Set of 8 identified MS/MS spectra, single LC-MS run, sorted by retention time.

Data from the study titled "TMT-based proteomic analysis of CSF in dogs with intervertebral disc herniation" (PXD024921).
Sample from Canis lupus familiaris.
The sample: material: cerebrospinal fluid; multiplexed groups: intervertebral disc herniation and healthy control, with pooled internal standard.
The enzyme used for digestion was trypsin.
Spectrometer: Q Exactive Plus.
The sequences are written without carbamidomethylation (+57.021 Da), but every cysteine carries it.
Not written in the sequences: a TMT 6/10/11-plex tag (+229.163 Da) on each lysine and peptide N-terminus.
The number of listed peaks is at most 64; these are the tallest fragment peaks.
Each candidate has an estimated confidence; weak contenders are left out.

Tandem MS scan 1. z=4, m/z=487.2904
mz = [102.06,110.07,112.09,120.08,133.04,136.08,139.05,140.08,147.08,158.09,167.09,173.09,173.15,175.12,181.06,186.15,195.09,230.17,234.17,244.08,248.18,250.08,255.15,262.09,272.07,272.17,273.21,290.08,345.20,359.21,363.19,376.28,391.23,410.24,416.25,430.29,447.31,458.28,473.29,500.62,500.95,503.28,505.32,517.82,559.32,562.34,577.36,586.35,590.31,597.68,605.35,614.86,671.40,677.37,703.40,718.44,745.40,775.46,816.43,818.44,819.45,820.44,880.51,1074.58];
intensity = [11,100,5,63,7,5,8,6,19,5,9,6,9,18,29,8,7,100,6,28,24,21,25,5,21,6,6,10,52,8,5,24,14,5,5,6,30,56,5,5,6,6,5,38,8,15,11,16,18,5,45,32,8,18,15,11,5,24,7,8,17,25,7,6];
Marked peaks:
y1 376.28
y2 447.31
y3 562.34
y4 677.37
y5²⁺ 517.82
y6²⁺ 586.35
y6³⁺ 391.23
y7²⁺ 614.86
y7³⁺ 410.24
y8²⁺ 671.40
b1 345.20
b2 458.28
b3 605.35
b4 718.44
b5 775.46
b9³⁺ 500.62
a2 430.29
a3 577.36
internal GH-CO 167.09
internal GH 195.09
internal KD 473.29
H immonium 110.07
F immonium 120.08
cleaved tag 230.17
b9³⁺ isotope 500.95
Top candidate: N(deam)LFLGHKDDAK - 0.99
PTMs: deamidation on N1; Share of listed intensity explained: 62%

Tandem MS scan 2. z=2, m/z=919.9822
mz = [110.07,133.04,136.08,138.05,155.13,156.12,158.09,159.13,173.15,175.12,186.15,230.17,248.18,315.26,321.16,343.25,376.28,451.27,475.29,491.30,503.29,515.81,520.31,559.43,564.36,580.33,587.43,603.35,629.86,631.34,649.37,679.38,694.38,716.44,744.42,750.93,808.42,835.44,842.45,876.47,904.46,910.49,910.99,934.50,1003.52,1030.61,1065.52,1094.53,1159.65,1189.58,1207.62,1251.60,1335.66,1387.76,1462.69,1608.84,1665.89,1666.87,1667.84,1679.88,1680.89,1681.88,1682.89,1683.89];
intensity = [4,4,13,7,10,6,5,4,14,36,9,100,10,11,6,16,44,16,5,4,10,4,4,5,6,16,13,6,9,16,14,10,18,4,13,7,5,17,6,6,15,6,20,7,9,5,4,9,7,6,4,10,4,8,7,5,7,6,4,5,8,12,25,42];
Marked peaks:
y1 376.28
y2 491.30
y4 649.37
y6 835.44
y7 934.50
y8 1094.53
y9 1207.62
y10 1335.66
b1 343.25
b2 503.29
b3 631.34
b4 744.42
b5 904.46
b6 1003.52
b8 1189.58
b11 1462.69
a1 315.26
a2 475.29
a3 603.35
C(cam) immonium 133.04
cleaved tag 230.17
Top candidate: LCQLCVGEGTDK selected as M+1 - 0.99
PTMs: only the fixed ones; Share of listed intensity explained: 43%

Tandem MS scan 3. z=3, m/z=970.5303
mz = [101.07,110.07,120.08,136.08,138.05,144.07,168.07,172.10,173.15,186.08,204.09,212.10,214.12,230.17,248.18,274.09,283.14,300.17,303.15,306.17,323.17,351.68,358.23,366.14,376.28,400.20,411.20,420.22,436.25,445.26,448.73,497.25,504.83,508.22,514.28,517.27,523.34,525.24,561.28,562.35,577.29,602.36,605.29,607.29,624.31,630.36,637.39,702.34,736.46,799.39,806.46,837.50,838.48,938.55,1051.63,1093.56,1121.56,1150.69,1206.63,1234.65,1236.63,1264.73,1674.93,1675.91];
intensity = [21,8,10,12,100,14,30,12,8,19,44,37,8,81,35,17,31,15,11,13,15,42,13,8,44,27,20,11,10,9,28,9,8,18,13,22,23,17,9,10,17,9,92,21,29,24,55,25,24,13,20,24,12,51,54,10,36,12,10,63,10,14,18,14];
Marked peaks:
y1 376.28
y2 523.34
y3 637.39
y4 736.46
y5 837.50
y6 938.55
y7 1051.63
y8 1150.69
y9 1264.73
y13 1674.93
b1 358.23
b2 445.26
b3 605.29
b4 702.34
b5 799.39
b8 1121.56
b9 1234.65
a3 577.29
internal PNA 283.14
internal PPQ 323.17
internal PNAQ 411.20
internal PPPQ 420.22
internal PPQI 436.25
internal PPPPQ 517.27
internal PNAQN 525.24
internal PNAQNV 624.31
internal PPPPQI 630.36
Q immonium 101.07
F immonium 120.08
cleaved tag 230.17
Top candidate: QSCPPPPQIPNAQNVITTVNFK selected as M+1 - 0.98
PTMs: only the fixed ones; Share of listed intensity explained: 57%; Source protein: Complement factor H (CFH, A0A8C0S2A6)

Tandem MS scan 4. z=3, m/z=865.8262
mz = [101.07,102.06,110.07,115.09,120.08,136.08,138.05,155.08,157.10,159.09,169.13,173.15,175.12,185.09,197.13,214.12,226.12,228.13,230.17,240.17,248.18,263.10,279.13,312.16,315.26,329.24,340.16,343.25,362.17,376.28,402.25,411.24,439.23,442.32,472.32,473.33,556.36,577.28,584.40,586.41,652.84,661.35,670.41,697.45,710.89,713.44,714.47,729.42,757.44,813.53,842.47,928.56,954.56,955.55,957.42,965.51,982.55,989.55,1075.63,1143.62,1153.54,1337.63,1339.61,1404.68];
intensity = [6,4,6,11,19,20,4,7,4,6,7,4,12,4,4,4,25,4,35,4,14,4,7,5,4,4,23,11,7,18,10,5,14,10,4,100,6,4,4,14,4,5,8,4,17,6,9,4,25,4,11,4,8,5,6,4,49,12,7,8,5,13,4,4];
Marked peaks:
y1 376.28
y2 473.33
y3 586.41
y4 714.47
y5 813.53
y6 928.56
y7 1075.63
b1 343.25
b2 442.32
b3 556.36
b4 670.41
b5 757.44
b7 982.55
y4-NH3 697.45
a1 315.26
a7 954.56
internal SP-CO 157.10
internal SP 185.09
internal VN 214.12
internal PQ 226.12
internal VQ 228.13
internal FD 263.10
internal PQN 340.16
internal VFD 362.17
internal PQNV 439.23
Q immonium 101.07
F immonium 120.08
cleaved tag 230.17
Top candidate: LVNNSPQPQNVVFDVQIPK selected as M+1 - 0.99
PTMs: only the fixed ones; Share of listed intensity explained: 63%

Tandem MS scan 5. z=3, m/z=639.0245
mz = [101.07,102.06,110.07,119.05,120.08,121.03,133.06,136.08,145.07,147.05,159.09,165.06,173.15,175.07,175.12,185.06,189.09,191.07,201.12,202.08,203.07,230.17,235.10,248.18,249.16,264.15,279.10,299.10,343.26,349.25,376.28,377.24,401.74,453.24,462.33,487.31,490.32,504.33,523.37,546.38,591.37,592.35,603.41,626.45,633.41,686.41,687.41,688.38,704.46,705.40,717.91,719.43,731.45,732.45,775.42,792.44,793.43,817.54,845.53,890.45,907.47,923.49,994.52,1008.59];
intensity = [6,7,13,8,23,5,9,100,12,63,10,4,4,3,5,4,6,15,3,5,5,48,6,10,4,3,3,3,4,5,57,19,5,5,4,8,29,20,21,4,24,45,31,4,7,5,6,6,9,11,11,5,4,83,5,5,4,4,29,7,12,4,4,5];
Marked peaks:
y1 376.28
y2 504.33
y3 591.37
y4 705.40
y5 792.44
y6 907.47
b1 377.24
b2 490.32
b3 603.41
b4 732.45
b5 845.53
b6 1008.59
y2-NH3 487.31
y4-NH3 688.38
y6-NH3 890.45
a1 349.25
a2 462.33
a4 704.46
a5 817.54
internal N(deam)S-CO 175.07
internal N(deam)S-H2O 185.06
internal SN 202.08
internal N(deam)S 203.07
internal YN(deam) 279.10
Q immonium 101.07
E immonium 102.06
F immonium 120.08
Y immonium 136.08
cleaved tag 230.17
Top candidate: FLLEIYN(deam)SNSQK - 0.95
PTMs: deamidation on N7; Share of listed intensity explained: 64%; Source protein: Fibrinogen gamma chain (FGG, A0A8P0TNR1)

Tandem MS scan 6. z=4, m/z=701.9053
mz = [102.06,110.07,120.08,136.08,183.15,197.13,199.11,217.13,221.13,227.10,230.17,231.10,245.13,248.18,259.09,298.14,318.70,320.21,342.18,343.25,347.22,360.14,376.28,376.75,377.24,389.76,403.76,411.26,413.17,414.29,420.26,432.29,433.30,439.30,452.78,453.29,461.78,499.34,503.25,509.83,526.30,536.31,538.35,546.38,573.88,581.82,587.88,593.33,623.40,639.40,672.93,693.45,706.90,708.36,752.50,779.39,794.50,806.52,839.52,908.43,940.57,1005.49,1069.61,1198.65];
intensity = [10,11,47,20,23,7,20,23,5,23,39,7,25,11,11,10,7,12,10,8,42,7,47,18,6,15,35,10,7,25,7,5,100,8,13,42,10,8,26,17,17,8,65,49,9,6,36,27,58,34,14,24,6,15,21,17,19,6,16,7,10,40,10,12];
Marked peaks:
y1 376.28
y2 536.31
y3 593.33
y4 708.36
y5 779.39
y6 908.43
y7 1005.49
y7²⁺ 503.25
b3 499.34
b4²⁺ 318.70
b5²⁺ 347.22
b6 806.52
b6²⁺ 403.76
b7²⁺ 453.29
b8²⁺ 509.83
b9²⁺ 538.35
b10²⁺ 587.88
b11²⁺ 623.40
b12²⁺ 672.93
internal VP 197.13
internal PE-CO 199.11
internal PF-CO 217.13
internal PE 227.10
internal PF 245.13
internal PEA 298.14
internal PFP 342.18
internal PEAD 413.17
E immonium 102.06
H immonium 110.07
F immonium 120.08
cleaved tag 230.17
Top candidate: AVVHGIVLGVAVPFPIPEADGCK selected as M+1 - 0.99
PTMs: only the fixed ones; Share of listed intensity explained: 57%

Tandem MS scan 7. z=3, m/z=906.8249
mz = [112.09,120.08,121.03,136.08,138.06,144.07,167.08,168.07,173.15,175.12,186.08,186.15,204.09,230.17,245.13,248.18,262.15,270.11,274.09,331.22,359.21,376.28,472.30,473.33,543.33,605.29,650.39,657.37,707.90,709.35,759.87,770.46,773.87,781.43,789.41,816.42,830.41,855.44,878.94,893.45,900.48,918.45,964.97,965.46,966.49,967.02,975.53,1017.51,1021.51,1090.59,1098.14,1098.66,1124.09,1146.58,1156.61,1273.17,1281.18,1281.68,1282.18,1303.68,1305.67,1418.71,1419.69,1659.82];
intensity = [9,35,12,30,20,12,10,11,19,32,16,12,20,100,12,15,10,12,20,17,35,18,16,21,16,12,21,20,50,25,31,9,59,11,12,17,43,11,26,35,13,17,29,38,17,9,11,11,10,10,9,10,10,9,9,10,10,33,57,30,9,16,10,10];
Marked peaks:
y1 175.12
y2 262.15
y7 855.44
y10 1156.61
y11 1303.68
y12 1418.71
b1 359.21
b2 472.30
b3 543.33
b4 657.37
b5 770.46
b8²⁺ 650.39
b9²⁺ 707.90
b10²⁺ 781.43
b14²⁺ 975.53
b16²⁺ 1090.59
y2-NH3 245.13
b14-NH3²⁺ 967.02
a1 331.22
precursor-H2O³⁺ 900.48
R-NH3 immonium 112.09
F immonium 120.08
Y immonium 136.08
cleaved tag 230.17
Top candidate: ELANLGKDDFTSLSMVLYSR selected as M+1 - 0.99
PTMs: only the fixed ones; Share of listed intensity explained: 41%; Source protein: Vitamin D-binding protein (GC, A0A8P0TJY2)

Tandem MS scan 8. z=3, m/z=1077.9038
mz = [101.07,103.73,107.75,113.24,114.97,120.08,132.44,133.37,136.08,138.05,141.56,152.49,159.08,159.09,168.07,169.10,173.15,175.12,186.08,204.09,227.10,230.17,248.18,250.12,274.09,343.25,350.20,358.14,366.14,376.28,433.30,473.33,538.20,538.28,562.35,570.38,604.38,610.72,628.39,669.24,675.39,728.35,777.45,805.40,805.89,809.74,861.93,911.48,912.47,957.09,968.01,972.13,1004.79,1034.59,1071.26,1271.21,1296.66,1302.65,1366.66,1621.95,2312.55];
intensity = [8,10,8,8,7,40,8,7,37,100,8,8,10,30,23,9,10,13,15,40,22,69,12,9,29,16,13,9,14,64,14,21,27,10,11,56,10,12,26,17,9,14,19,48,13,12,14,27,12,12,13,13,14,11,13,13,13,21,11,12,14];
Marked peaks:
y1 376.28
y2 562.35
y4 777.45
y9 1296.66
b1 343.25
b4 628.39
b12²⁺ 805.40
b13²⁺ 861.93
b14²⁺ 911.48
b15²⁺ 968.01
Q immonium 101.07
F immonium 120.08
Y immonium 136.08
W immonium 159.09
cleaved tag 230.17
Top candidate: ILGDMRPGDYFDLVLFGSEVQSWK selected as M+1 - 0.90
PTMs: only the fixed ones; Share of listed intensity explained: 37%; Source protein: Inter-alpha-trypsin inhibitor heavy chain H1 (ITIH1, A0A8I3Q1V1)